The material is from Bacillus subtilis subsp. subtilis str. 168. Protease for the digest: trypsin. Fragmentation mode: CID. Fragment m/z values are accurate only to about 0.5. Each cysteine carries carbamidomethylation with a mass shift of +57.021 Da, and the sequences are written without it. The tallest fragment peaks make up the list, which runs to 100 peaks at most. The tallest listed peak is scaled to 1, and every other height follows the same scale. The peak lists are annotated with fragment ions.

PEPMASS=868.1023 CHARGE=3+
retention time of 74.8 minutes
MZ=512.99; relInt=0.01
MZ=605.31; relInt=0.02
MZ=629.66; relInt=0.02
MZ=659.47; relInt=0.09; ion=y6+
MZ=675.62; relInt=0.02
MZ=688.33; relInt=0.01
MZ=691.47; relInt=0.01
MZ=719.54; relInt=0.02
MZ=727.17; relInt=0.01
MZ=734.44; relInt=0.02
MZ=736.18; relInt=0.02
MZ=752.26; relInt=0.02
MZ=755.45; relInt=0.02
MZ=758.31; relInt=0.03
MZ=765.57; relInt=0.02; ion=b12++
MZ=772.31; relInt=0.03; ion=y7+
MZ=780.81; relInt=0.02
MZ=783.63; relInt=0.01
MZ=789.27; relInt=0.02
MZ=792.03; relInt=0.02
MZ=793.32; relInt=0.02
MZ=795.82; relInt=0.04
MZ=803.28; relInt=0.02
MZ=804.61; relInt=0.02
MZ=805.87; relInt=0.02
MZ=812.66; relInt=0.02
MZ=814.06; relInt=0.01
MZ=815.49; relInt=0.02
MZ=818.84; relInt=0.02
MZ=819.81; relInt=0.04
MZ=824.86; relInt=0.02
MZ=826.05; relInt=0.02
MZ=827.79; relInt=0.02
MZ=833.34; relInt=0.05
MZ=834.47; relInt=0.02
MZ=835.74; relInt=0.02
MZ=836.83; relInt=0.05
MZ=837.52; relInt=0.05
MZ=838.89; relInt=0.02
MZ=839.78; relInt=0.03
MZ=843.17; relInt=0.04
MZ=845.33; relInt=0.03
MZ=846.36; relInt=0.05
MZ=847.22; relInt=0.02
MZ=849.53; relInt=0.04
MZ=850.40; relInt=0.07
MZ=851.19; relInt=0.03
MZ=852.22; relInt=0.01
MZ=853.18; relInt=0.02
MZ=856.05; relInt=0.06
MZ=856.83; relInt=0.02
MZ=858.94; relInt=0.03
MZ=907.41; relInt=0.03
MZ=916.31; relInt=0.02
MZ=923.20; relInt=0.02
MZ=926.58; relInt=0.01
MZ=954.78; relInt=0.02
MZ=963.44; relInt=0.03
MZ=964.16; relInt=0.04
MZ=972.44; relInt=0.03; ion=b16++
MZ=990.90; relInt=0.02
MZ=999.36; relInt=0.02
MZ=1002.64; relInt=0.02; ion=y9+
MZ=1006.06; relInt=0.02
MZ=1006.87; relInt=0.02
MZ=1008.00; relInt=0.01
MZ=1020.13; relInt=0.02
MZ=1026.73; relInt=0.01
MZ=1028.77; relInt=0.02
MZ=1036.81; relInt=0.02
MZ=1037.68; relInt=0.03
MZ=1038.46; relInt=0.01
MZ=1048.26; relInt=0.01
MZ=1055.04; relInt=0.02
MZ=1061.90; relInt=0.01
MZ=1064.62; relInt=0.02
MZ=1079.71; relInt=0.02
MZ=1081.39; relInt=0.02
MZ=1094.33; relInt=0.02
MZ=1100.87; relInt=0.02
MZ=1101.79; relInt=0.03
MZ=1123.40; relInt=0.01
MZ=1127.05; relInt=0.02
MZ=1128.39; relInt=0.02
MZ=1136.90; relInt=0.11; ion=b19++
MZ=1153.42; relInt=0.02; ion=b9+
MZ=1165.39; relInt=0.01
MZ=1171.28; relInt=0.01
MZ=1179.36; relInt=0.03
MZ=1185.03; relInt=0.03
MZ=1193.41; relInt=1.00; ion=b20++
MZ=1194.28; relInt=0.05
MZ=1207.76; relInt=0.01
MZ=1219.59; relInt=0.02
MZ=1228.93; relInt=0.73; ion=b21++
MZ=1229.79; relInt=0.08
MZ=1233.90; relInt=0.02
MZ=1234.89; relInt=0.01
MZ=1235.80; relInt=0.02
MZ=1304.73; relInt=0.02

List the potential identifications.
FDEIDEKYLTQFAETLEKALAQ
Match probability: 85%
Next best: none close